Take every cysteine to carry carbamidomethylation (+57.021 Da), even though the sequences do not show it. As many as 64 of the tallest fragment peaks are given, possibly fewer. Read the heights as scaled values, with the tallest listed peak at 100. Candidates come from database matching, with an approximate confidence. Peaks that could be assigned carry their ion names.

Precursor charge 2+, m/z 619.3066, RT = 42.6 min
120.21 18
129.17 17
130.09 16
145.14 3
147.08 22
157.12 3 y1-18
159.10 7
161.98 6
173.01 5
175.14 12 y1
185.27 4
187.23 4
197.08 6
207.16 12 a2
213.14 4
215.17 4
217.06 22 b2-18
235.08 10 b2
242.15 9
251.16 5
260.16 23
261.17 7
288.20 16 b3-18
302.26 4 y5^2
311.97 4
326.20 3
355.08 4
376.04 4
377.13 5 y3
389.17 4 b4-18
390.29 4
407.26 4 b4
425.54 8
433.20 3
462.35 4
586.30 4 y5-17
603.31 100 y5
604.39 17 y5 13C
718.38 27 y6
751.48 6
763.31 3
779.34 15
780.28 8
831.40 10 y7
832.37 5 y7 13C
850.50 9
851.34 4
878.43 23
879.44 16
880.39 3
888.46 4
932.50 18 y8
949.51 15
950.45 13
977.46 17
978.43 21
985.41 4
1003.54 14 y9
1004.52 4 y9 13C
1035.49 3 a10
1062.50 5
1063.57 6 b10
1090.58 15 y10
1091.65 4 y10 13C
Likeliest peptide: FSATLDPETTR
ID confidence: confident
Elemental formula: C53H84N14O20 | Calculated mass: 1236.5986 Da | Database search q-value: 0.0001 | Neutral mass: 1236.599 Da

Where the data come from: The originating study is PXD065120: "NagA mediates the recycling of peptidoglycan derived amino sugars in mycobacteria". Organism(s): Mycolicibacterium smegmatis. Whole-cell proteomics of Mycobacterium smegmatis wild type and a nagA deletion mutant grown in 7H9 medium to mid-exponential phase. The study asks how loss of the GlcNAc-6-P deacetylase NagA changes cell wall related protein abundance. Sample details: material: whole cells; medium: Middlebrook 7H9; time: mid-exponential phase (OD600 0.8); genotype: nagA deletion mutant. Digestion enzyme: trypsin. The data come from Orbitrap Fusion. Fragment m/z values are accurate only to about 0.5.